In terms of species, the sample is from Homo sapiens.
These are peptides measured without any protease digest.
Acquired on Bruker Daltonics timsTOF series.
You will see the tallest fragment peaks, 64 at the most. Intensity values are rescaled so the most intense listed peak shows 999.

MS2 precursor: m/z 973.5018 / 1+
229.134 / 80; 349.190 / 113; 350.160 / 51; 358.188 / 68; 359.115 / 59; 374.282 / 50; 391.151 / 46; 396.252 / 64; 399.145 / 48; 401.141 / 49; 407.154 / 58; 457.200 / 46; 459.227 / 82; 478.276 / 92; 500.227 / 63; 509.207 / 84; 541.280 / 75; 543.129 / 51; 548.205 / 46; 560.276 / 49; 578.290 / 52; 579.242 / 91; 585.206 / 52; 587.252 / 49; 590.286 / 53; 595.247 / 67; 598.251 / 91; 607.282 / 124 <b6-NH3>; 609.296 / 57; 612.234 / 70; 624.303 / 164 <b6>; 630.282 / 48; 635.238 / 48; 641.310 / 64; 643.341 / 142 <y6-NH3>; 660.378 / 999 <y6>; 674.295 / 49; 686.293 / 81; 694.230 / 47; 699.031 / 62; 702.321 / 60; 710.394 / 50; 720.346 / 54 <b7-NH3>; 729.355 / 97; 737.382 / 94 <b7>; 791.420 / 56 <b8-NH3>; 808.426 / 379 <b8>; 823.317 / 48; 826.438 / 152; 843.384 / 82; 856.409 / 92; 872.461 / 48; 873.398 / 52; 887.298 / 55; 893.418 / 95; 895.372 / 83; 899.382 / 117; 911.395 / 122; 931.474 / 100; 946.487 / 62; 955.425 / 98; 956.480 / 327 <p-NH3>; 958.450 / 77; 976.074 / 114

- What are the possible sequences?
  {"PSEPGRLAF": 0.99}

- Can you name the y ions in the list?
  y6.

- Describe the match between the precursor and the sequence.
  By calculation the m/z is 973.5102, which means an error of -8.6 ppm.

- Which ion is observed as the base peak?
  The signal at m/z 660.378 is annotated y6: the last 6 residues (PGRLAF), charge 1+.